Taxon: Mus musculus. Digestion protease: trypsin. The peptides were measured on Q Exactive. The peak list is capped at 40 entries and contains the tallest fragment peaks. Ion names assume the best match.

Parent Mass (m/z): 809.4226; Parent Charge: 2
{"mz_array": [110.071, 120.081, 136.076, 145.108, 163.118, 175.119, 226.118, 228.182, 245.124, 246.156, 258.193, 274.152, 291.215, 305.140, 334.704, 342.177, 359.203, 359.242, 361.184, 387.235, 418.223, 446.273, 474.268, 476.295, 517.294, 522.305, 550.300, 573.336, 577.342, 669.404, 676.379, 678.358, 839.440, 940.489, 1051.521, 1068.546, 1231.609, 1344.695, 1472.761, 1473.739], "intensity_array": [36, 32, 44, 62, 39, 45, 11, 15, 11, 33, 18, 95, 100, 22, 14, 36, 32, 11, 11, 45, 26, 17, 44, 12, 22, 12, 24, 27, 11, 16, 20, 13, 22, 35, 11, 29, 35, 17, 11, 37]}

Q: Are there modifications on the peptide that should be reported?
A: Yes, namely an iTRAQ 4-plex tag on the N-terminus.

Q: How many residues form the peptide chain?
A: Residue count: 12.

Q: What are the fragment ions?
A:
- 175.119: y1
- 359.203: y3
- 676.379: y6
- 839.440: y7
- 940.489: y8
- 1068.546: y9
- 1231.609: y10
- 1344.695: y11
- 274.152: b1
- 387.235: b2
- 550.300: b3
- 678.358: b4
- 245.124: y2-17
- 342.177: y3-17
- 1051.521: y9-17
- 246.156: a1
- 359.242: a2
- 522.305: a3
- 120.081: imm(F)
- 136.076: imm(Y)
- 145.108: tag ion

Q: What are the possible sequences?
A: (itraq4)-EIYQTYGFLPSR (0.99)

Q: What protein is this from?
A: Heat shock 70 kDa protein 13 (Hspa13, Q8BM72), residues 270 to 281.

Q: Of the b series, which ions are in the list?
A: b1, b2, b3 and b4.

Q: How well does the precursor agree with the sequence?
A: Error -0.9 ppm vs. calculated m/z 809.4233.